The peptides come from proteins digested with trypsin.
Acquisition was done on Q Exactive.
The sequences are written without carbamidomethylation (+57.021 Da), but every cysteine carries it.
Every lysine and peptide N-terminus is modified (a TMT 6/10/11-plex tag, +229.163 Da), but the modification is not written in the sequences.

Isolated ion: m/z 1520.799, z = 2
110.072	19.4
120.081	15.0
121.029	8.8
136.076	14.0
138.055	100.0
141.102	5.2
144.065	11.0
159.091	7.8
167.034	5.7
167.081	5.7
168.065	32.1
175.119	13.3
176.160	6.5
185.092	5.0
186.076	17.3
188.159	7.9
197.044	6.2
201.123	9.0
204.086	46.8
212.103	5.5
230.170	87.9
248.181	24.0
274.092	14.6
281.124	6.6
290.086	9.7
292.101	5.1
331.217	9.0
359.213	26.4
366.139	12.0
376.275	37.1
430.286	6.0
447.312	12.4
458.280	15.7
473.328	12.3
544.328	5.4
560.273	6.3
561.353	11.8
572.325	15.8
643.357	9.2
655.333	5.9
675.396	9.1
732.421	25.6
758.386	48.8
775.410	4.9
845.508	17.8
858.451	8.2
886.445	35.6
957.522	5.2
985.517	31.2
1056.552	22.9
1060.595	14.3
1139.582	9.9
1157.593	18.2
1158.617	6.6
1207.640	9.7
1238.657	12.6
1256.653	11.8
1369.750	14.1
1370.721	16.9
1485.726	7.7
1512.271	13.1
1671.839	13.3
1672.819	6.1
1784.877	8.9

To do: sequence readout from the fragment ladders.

The precursor ion at m/z 1520.799 carries charge 2+, so its neutral mass is 3039.583 Da.

y series | from C-terminus | start H2O + H+ (19.018):
y1 376.275: +357.257 = K(+229.16)
y2 447.312: +71.037 = A
y3 561.353: +114.041 = N
y4 675.396: +114.043 = N
y5 732.421: +57.025 = G
y6 845.508: +113.087 = L/I
y8 1060.595: +215.087 = a gap that could be N + T, or Q + S
y10 1370.721: +310.126 = a gap that could be F + Y
y12 1671.839: +301.118 = a gap that could be D + W
Taking the last y ion from MH+ leaves 1368.75 = an unassigned stretch

b fragments, read from the N-terminus, starting with one proton (1.007):
b1 359.213: +358.206 = E with the terminal +229.16
b2 458.280: +99.067 = V
b3 572.325: +114.045 = N
b4 643.357: +71.032 = A
b5 758.386: +115.029 = D
b6 886.445: +128.059 = Q
b7 985.517: +99.072 = V
b8 1056.552: +71.035 = A
b9 1157.593: +101.041 = T
b10 1256.653: +99.060 = V
b11 1369.750: +113.097 = L/I

These steps get as far as EVNADQVATVL<301.118><310.126><215.087>LGNNAK, leaving the gaps open. L = Leu or Ile.

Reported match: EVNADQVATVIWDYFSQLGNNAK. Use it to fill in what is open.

WD accounts for the 301.118 gap (calc. 301.106).
YF accounts for the 310.126 gap (calc. 310.132).
SQ accounts for the 215.087 gap (calc. 215.091).
Whole peptide: calculated 3039.571 Da, measured 3039.583.

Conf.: confident, 99%
Annotated peaks: 230.170: intact tag | 758.386: b5+ | 376.275: y1+ | 886.445: b6+ | 985.517: b7+ | 359.213: b1+ | 732.421: y5+ | 1056.552: b8+ | 1157.593: b9+ | 845.508: y6+ | 1370.721: y10+ | 572.325: b3+ | 458.280: b2+ | 120.081: immonium F | 1060.595: y8+ | 1369.750: b11+ | 136.076: immonium Y | 1671.839: y12+ | 1512.271: parent-NH3++ | 1238.657: b10-H2O+ | 447.312: y2+ | 561.353: y3+ | 1256.653: b10+ | 1139.582: b9-H2O+ | 1207.640: y9+ | 643.357: b4+ | 675.396: y4+ | 331.217: a1+ | 201.123: internal TV | 858.451: a6+ | 159.091: immonium W | 1485.726: y11+ | 430.286: a2+ | 544.328: a3+ | 957.522: a7+